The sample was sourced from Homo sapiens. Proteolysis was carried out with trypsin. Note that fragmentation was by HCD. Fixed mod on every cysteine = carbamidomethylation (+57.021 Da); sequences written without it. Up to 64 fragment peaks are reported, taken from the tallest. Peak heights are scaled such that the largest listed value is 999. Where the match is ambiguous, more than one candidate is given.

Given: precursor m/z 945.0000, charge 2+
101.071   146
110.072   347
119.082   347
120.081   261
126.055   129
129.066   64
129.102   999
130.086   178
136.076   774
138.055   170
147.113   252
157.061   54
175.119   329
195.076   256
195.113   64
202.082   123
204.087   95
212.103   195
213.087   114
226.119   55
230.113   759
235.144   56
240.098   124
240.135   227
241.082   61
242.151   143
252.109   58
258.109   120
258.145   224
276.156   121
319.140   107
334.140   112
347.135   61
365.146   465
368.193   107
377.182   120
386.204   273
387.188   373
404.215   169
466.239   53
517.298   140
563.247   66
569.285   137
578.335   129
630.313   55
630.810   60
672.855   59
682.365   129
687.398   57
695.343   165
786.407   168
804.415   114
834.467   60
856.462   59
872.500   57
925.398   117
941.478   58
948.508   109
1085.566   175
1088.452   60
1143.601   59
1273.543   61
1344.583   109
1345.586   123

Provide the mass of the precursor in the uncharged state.
Computed: 1887.985 Da. Method: (m/z − 1.00728) × 2.

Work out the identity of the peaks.
129.102,y(1)-H2O
230.113,b(2)
387.188,y(3)-NH3
110.072,imm. H
386.204,y(3)-H2O
120.081,imm. F
147.113,y(1)
258.145,y(2)-H2O
212.103,b(2)-H2O
130.086,y(1)-NH3
1085.566,y(9)
404.215,y(3)
786.407,b(7)-H2O
101.071,imm. Q
242.151,IQ internal
517.298,y(4)
240.098,QE-H2O internal
276.156,y(2)
377.182,b(3)
258.109,QE internal
213.087,b(2)-NH3
804.415,b(7)
334.140,FGE internal
948.508,y(8)
319.140,NFG internal
563.247,b(5)
630.810,b(11)^2 13C
834.467,y(7)
941.478,b(8)
252.109,HN internal
687.398,y(6)
630.313,b(11)^2
466.239,y(8)-NH3^2

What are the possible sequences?
TQFGEKIHNFGLIQEK (99%)